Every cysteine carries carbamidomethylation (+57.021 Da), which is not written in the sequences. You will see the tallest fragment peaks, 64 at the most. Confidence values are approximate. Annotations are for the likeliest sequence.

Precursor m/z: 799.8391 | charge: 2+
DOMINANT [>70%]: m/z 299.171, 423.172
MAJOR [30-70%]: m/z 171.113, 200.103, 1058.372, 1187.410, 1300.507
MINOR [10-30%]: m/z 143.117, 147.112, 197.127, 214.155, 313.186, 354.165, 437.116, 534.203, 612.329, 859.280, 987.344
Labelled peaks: 147.112 (y1 +K), 859.280 (y6), 987.344 (y7 +Q), 1058.372 (y8 +A), 1187.410 (y9 +E), 1300.507 (y10 +L), 171.113 (b2 +VA), 299.171 (b3 +Q), 612.329 (b6 +LEA), 143.117 (a2), 200.103 (int AQ), 313.186 (int AQL)
Shortlist:
1) VAQLEAQCQEPCK with a potassium ion in place of a proton (+37.956 Da); the site is not settled	very likely
Measured neutral mass: 1597.664 Da

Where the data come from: Peptides were produced with trypsin as the protease. Data were collected on Q Exactive Plus.